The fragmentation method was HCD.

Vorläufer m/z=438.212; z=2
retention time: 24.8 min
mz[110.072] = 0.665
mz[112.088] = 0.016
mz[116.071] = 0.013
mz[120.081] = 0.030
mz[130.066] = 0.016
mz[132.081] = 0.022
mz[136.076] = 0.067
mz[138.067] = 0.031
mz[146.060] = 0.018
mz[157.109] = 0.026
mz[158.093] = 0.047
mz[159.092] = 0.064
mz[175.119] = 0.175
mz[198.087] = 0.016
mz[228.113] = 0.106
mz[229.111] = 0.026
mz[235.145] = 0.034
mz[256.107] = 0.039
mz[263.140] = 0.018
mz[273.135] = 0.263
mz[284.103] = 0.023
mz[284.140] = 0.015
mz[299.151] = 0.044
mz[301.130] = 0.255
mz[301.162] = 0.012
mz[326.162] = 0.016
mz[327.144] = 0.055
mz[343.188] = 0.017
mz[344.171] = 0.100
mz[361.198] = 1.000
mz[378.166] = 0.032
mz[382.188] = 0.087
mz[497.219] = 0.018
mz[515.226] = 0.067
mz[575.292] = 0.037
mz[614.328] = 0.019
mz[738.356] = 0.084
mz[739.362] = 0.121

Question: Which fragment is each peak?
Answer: 361.20 [y(2)+], 110.07 [imm. H], 273.14 [a(2)+], 301.13 [b(2)+], 175.12 [y(1)+], 344.17 [y(2)-NH3+], 382.19 [b(3)-H2O+], 738.36 [y(5)+], 515.23 [b(4)+], 136.08 [imm. Y], 159.09 [imm. W], 158.09 [y(1)-NH3+], 575.29 [y(4)+], 235.15 [internal YV-CO], 378.17 [internal YVD], 157.11 [y(1)-H2O+], 497.22 [b(4)-H2O+], 263.14 [internal YV], 343.19 [y(2)-H2O+], 112.09 [imm. R-NH3]

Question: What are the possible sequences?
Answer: HYVDWR (95%)

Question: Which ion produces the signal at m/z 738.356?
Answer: m/z 738.356 corresponds to y(5)+, i.e. the last 5 residues (YVDWR), charge 1+.